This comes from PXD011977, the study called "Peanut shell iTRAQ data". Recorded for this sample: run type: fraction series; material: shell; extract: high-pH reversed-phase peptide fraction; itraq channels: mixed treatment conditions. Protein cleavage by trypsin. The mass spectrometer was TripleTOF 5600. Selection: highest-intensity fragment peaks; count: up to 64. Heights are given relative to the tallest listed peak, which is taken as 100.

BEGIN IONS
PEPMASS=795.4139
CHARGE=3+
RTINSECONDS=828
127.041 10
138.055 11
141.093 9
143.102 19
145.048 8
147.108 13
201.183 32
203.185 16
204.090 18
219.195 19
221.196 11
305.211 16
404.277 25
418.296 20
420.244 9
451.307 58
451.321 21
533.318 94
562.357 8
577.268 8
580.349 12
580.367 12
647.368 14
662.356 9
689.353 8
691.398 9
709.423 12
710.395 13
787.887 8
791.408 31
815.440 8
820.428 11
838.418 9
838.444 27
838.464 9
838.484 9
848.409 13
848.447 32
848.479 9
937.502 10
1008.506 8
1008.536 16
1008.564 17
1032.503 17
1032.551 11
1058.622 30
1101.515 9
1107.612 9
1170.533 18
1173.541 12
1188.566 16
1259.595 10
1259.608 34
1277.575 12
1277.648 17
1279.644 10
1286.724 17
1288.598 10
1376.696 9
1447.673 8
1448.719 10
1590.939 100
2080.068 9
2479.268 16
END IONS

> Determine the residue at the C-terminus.
K, lysine.

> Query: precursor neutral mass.
2383.220 Da, from (m/z − 1.00728) × 3.

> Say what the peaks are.
- y(1), 451.32
- y(2), 580.37
- y(4), 838.44
- y(5), 937.50
- y(6), 1008.56
- y(7), 1107.61
- b(1), 404.28
- b(2), 533.32
- b(3), 662.36
- b(4), 791.41
- b(5), 848.45
- b(7), 1032.50
- b(11), 1376.70
- y(2)-H2O, 562.36
- y(3)-H2O, 691.40
- y(4)-H2O, 820.43
- b(8)-H2O, 1101.52
- b(9)-H2O, 1188.57
- b(10)-H2O, 1259.61
- cleaved tag, 305.21

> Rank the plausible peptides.
(itraq8)-VEEEGPSSSAVAVEEEK(itraq8)
Estimated probability: 99%

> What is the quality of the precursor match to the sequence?
Error in ppm: -0.7 (calculated m/z 795.4145).